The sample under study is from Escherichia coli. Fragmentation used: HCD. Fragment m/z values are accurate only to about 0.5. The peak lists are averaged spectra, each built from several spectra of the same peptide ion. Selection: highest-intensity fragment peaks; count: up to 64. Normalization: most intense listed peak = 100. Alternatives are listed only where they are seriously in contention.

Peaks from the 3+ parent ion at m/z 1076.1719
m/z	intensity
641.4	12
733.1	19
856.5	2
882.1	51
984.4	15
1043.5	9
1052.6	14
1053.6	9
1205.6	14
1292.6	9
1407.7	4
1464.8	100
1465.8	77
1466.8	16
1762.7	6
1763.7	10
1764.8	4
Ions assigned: 641.4: y5, 984.4: y9, 1762.7: y17, 882.1: y17^2+, 1464.8: b13, 733.1: b13^2+, 1465.8: b13 isotope
Likeliest peptide: LYGKAVGLHYFSKGNGENSYGGNGDMTYAR, toss-up, 60%